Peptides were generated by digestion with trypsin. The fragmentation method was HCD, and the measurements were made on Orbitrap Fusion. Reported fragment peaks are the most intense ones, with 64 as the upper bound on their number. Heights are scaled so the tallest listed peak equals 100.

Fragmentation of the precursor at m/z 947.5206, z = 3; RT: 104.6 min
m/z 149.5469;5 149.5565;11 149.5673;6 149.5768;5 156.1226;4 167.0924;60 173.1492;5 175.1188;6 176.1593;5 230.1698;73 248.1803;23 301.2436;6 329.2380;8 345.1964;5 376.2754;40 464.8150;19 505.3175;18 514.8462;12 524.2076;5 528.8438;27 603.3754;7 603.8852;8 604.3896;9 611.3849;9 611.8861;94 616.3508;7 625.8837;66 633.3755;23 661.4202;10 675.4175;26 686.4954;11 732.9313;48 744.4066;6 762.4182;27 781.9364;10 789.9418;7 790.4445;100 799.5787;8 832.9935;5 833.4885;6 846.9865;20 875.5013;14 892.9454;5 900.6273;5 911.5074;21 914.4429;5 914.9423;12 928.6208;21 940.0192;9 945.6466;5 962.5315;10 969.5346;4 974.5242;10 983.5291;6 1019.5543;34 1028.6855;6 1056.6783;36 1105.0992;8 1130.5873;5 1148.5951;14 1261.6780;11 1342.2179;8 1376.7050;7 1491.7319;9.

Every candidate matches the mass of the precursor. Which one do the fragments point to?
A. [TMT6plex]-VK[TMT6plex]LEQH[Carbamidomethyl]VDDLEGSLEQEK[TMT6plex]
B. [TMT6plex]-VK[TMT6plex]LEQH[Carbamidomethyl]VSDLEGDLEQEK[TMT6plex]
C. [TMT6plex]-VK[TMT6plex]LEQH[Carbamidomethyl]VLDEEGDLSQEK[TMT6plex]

Candidate A: [TMT6plex]-VK[TMT6plex]LEQH[Carbamidomethyl]VDDLEGSLEQEK[TMT6plex]. A count of matched b and y ions gives 27 for A, 18 for B and 15 for C.

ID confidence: probable, 90%
Fragment annotation: [(376.2754, "y1"), (505.3175, "y2"), (633.3755, "y3"), (762.4182, "y4"), (875.5013, "y5"), (962.5315, "y6"), (1019.5543, "y7"), (1148.5951, "y8"), (1261.6780, "y9"), (1376.7050, "y10"), (1491.7319, "y11"), (892.9454, "y13++"), (329.2380, "b1"), (686.4954, "b2"), (799.5787, "b3"), (928.6208, "b4"), (464.8150, "b4++"), (1056.6783, "b5"), (528.8438, "b5++"), (625.8837, "b6++"), (675.4175, "b7++"), (732.9313, "b8++"), (790.4445, "b9++"), (846.9865, "b10++"), (911.5074, "b11++"), (940.0192, "b12++"), (983.5291, "b13++"), (616.3508, "y3-NH3"), (744.4066, "y4-H2O"), (1130.5873, "y8-H2O"), (781.9364, "b9-NH3++"), (974.5242, "b13-H2O++"), (301.2436, "a1"), (900.6273, "a4"), (1028.6855, "a5"), (524.2076, "internal H[Carbamidomethyl]VDD"), (230.1698, "tag ion")]